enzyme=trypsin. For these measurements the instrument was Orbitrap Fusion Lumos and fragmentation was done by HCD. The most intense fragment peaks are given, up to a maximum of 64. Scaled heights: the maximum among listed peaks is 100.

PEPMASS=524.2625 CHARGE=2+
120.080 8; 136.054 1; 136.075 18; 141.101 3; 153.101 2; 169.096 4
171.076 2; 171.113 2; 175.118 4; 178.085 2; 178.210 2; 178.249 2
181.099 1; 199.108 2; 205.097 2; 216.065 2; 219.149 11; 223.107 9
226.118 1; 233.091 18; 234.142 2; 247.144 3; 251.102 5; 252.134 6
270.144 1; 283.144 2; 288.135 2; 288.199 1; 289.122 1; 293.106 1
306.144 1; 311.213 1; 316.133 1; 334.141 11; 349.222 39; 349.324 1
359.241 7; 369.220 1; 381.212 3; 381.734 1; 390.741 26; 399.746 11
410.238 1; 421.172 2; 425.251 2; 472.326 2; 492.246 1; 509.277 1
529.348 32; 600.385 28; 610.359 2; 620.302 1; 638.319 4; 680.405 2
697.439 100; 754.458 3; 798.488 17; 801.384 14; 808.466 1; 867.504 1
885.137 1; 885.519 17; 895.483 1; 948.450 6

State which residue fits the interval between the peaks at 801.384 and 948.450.
Spacing 147.066 -> phenylalanine (F), residue mass 147.068.

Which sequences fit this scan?
VFYEQFSK
Chance of being right: 0.99
Close rivals: nothing close

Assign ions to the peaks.
immonium Y: 136.075
y6: 801.384
a2: 219.149
immonium F: 120.080
y7: 948.450
y5: 638.319
y3: 381.212
b2: 247.144
y2: 234.142
y4: 509.277
y5-H2O: 620.302
y4-NH3: 492.246

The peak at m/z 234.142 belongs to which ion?
m/z 234.142 is assigned as y2, that is, the last 2 residues (SK), charge 1+.

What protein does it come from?
Putative heat shock protein 90 (D2Y441, Pyropia yezoensis), residues 459 to 466; the same sequence is also encoded elsewhere (other genes: 2).

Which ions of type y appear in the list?
y2, y3, y4, y5, y6 and y7.

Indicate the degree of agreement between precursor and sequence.
We calculate m/z 524.2609, so the error is +3.0 ppm.